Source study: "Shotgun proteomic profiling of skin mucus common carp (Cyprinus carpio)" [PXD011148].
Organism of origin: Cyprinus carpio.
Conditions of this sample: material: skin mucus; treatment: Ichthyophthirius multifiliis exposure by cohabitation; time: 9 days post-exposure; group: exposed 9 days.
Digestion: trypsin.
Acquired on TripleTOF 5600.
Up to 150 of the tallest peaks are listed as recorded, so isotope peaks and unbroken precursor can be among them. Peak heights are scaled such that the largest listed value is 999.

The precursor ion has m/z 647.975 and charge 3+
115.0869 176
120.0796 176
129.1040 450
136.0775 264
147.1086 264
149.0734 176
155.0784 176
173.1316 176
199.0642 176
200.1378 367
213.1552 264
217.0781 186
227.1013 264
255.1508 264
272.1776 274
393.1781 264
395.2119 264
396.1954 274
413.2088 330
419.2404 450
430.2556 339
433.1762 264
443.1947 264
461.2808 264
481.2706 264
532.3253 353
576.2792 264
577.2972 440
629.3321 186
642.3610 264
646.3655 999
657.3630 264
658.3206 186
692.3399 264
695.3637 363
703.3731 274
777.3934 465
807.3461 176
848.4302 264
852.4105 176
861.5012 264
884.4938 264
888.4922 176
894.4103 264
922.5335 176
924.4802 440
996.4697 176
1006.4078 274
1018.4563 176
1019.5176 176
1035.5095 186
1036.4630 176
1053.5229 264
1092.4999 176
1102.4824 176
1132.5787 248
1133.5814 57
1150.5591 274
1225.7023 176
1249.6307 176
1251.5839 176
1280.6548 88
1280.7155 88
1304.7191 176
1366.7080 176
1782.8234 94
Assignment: QVQGYESPEFMNLFPR (99%)
Mods: none
Formula: C88H128N22O26S
Calculated monoisotopic mass: 1940.9091 Da
Share of listed intensity explained: 36%
Bond coverage: 9 of 15
Observed mass: 1940.903 Da
Residues the ladder does not order: Q1-G4, E6-S7, F14-R16
Peak assignments: 120.0796 = immonium F, 136.0775 = immonium Y, 200.1378 = a2, 395.2119 = b4-H2O, 396.1954 = b4-NH3, 413.2088 = b4, 419.2404 = y3, 532.3253 = y4, 576.2792 = b5, 629.3321 = y5-NH3, 646.3655 = y5, 777.3934 = y6, 924.4802 = y7, 1018.4563 = b9, 1035.5095 = y8-H2O, 1053.5229 = y8, 1132.5787 = y9-H2O, 1133.5814 = y9-H2O 13C, 1150.5591 = y9